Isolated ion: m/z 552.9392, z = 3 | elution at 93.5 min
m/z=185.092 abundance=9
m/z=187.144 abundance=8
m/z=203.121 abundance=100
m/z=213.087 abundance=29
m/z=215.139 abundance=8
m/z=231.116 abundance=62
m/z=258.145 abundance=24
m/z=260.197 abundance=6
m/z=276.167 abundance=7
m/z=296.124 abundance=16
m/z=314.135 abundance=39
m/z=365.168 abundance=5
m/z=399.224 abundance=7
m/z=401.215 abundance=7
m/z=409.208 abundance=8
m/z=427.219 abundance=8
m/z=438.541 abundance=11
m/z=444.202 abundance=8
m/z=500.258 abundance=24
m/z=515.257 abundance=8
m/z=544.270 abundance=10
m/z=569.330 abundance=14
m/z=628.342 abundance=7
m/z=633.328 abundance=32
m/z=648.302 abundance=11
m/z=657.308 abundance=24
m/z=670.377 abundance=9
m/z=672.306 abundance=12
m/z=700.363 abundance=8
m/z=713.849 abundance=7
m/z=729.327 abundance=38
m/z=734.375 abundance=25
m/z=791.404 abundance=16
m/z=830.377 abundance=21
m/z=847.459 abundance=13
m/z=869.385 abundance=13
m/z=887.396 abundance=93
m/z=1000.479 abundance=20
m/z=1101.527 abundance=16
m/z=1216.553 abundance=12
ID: MVLPDTLGTGGDSHTR (0.99)
Modifications: none | Elemental formula: C68H113N21O25S | Mass error: +1.2 ppm | Intensity explained: 76% | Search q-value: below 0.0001 | Measured neutral mass: 1655.796 Da | Order taken from the database: M1-V2, G11-D12, S13-H14, T15-R16
Labelled peaks: int(PD-CO) (185.092), int(TL-CO) (187.144), a_2 (203.121), int(PD) (213.087), int(TL) (215.139), b_2 (231.116), y_2 (276.167), int(PDT-H2O) (296.124), int(PDT) (314.135), y_7²⁺ (365.168), int(LPDT) (427.219), y_13³⁺ (438.541), y_9²⁺ (444.202), y_4 (500.258), y_13-H2O²⁺ (648.302), y_13²⁺ (657.308), y_6 (672.306), y_14²⁺ (713.849), y_7 (729.327), y_8 (830.377), y_9-H2O (869.385), y_9 (887.396), y_10 (1000.479), y_11 (1101.527), y_12 (1216.553)

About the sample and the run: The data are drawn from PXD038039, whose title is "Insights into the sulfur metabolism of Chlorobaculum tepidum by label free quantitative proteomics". Derived from Chlorobaculum tepidum TLS. Digestion was done with trypsin. Spectra were acquired by HCD fragmentation.